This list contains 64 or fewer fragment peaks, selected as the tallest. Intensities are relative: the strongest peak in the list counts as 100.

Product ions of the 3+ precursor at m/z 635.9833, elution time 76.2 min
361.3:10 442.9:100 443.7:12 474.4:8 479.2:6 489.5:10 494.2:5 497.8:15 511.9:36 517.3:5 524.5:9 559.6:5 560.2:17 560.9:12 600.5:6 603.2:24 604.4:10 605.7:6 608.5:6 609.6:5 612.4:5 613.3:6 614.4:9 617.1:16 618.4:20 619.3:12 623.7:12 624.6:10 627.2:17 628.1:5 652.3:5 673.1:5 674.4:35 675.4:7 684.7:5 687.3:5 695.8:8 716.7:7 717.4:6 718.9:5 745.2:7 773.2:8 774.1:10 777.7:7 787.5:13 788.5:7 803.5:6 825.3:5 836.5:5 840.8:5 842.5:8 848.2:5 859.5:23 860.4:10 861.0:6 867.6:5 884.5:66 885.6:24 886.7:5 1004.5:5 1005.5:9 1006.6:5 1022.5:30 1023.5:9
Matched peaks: 361.3 -> y2 +WR | 474.4 -> y3 +L | 674.4 -> y5 +AE | 787.5 -> y6 +L | 884.5 -> y7 +P | 442.9 -> y7(2+) | 524.5 -> y8(2+) +Y | 695.8 -> y11(2+) +LDN | 803.5 -> y13(2+) +DT | 517.3 -> b5 | 859.5 -> b8 +LDN | 1022.5 -> b9 +Y | 511.9 -> b9(2+) | 560.2 -> b10(2+) +P | 617.1 -> b11(2+) +L | 652.3 -> b12(2+) +A | 867.6 -> y7-NH3 | 612.4 -> b6-H2O | 613.3 -> b6-NH3 | 1004.5 -> b9-H2O | 1005.5 -> b9-NH3 | 675.4 -> y5 isotope | 788.5 -> y6 isotope | 860.4 -> b8 isotope | 885.6 -> y7 isotope | 1006.6 -> b9-NH3 isotope | 1023.5 -> b9 isotope
Proposed peptide: VSNDTLDNYPLAELWR
Confidence: confident
Molecular formula: C85H128N22O28
Calculated mass: 1904.9268 Da
Intensity explained: 61%
Bond coverage: 9 of 15
Observed mass: 1904.928 Da

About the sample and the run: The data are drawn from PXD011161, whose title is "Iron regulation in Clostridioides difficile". The specimen is from Clostridioides difficile 050-P50-2011. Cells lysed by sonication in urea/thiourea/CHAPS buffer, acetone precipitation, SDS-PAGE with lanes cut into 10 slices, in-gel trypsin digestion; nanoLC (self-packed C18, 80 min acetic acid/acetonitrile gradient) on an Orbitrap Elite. Recorded for this sample: material: cells (cytoplasmic proteome); genotype: wild type; treatment: low iron; dose: 0.2 µM iron; time: exponential growth phase; medium: Clostridium difficile minimal medium (CDMM). Cleavage enzyme: trypsin. Fragmentation: CID; instrument: LTQ Orbitrap Elite. Fragment m/z values are accurate only to about 0.5.